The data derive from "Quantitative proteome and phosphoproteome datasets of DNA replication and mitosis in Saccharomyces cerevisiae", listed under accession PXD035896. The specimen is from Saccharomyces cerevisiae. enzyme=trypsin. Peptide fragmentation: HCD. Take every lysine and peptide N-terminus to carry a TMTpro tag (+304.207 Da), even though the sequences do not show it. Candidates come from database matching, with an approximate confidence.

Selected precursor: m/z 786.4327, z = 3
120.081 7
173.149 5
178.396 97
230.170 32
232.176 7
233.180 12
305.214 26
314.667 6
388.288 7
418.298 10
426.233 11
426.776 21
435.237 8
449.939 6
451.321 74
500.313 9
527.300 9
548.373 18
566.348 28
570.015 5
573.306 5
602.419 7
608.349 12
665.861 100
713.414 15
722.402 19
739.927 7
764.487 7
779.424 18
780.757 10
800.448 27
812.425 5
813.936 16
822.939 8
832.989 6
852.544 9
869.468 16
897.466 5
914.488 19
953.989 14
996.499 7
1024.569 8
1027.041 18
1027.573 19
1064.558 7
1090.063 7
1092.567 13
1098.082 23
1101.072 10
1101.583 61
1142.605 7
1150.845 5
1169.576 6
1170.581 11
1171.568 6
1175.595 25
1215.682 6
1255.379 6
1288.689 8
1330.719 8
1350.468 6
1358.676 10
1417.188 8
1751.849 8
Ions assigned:
120.081  immonium F
305.214  cleaved tag
426.776  b2++
451.321  y1
500.313  b3++
566.348  y2
608.349  b5++
665.861  b6++
713.414  y3
722.402  b7++
779.424  b8++
780.757  prec-NH3+++
800.448  y4
813.936  b9-H2O++
822.939  b9++
852.544  b2
897.466  y5-NH3
914.488  y5
953.989  b11++
1027.573  y6
1142.605  y7
1215.682  b5
1330.719  b6
1358.676  y9
Sequence: KDFSEDLNSFDK (prob. 0.99)
PTMs: only the fixed ones; Theoretical neutral mass: 2356.2732 Da; Bond coverage: 9 of 11; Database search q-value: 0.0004; Residues whose order the peaks leave open: K1-D2, S4-E5